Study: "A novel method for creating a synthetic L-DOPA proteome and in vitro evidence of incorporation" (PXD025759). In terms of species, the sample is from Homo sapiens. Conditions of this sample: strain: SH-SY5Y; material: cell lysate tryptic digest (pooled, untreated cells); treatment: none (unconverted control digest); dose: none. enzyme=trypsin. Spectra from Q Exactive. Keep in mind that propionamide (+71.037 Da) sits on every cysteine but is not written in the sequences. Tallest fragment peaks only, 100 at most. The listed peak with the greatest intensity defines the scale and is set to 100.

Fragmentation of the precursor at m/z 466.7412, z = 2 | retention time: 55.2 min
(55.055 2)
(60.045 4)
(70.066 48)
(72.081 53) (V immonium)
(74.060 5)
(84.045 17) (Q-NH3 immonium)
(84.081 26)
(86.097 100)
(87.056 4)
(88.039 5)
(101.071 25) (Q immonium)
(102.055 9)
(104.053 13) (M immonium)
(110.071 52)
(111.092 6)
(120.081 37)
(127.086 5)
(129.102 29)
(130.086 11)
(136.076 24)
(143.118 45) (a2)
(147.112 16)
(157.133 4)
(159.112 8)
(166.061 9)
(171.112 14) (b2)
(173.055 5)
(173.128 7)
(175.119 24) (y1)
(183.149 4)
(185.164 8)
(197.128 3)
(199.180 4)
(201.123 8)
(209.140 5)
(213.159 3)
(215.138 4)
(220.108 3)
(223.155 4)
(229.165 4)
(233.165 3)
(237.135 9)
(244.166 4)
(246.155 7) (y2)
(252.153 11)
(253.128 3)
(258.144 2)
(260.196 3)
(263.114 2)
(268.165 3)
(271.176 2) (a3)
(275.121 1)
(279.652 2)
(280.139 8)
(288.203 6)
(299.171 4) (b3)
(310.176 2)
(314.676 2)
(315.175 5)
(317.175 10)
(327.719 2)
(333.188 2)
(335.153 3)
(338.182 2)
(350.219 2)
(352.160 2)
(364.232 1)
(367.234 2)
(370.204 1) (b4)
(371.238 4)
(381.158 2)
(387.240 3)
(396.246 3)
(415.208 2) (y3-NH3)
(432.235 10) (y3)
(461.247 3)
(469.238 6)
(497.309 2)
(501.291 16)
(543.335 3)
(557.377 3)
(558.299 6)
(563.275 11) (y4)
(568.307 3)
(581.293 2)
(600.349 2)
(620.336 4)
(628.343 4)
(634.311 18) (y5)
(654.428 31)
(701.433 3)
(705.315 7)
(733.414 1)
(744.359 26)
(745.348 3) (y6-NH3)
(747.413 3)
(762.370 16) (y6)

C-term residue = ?
R (arginine).

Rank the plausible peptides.
AVQAMWAR (99%)

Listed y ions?
y1, y2, y3, y4, y5 and y6.